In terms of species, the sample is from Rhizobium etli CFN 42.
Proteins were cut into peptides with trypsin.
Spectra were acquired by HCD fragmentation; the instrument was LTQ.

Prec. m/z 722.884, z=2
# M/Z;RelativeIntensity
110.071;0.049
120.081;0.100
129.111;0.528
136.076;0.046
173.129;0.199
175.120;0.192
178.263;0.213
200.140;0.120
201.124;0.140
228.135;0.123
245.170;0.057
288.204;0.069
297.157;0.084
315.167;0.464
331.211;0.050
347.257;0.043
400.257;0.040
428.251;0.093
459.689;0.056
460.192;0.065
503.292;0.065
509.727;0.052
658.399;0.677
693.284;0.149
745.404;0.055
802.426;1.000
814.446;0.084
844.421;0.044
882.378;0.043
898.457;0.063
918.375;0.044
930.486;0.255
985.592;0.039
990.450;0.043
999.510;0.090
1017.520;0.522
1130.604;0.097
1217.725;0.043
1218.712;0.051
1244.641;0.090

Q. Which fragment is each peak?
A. a2 173.13 | y1 175.12 | internal-IN-CO 200.14 | b2 201.12 | internal-IN 228.14 | b3-H2O 297.16 | b3 315.17 | a4 400.26 | b4 428.25 | y5 503.29 | y8 802.43 | y9 930.49 | y10-H2O 999.51 | y10 1017.52 | y11 1130.60 | y12 1244.64

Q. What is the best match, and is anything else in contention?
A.
1. SINLSQPAMSAAVR [99%]

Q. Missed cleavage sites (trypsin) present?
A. It has none.

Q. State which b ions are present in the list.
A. b2, b3 and b4.

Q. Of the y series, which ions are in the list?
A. y1, y5, y8, y9, y10, y11 and y12.